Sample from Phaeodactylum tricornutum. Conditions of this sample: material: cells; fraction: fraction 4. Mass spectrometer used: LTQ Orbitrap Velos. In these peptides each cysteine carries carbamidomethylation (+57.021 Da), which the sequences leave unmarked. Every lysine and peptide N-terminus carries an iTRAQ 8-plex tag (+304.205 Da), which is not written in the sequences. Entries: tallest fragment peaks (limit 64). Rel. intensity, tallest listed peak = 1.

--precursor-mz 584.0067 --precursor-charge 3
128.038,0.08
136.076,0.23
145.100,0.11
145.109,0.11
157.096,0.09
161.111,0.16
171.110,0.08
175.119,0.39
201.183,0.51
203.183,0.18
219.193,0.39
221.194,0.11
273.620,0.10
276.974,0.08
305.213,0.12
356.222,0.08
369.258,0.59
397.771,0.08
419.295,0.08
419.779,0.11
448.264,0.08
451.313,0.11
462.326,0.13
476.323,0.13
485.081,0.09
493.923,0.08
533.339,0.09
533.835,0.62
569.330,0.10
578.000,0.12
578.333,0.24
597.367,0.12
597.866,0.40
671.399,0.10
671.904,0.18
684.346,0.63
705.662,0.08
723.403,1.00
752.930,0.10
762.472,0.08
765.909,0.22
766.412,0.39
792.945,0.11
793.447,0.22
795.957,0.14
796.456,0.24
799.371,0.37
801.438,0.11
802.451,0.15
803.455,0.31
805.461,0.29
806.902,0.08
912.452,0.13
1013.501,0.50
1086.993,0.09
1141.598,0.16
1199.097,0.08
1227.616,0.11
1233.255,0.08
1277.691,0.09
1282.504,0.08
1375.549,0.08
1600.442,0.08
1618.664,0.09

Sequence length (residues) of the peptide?
It has 9 residues.

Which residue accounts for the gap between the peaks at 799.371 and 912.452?
Delta = 113.081; match: leucine or isoleucine (L/I) (residue mass 113.084).

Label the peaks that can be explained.
684.346  y5
533.835  b4(2+)
369.258  b1(2+)
1013.501  y8
597.866  b5(2+)
175.119  y1
799.371  y6
578.333  prec-NH3(3+)
136.076  Imm-Y
476.323  b3(2+)
912.452  y7
305.213  tag ion
578.000  prec-H2O(3+)
419.779  b2(2+)
752.930  b7(2+)
671.399  b6(2+)

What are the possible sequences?
KTLDQFYAR, probability 99%

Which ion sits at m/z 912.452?
Identity of m/z 912.452: y7 - the last 7 residues (LDQFYAR), charge 1+.

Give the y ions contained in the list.
y1, y5, y6, y7 and y8.

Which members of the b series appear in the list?
b1, b2, b3, b4, b5, b6 and b7.

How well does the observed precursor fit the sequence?
Calc. m/z 584.0084, error -3.0 ppm.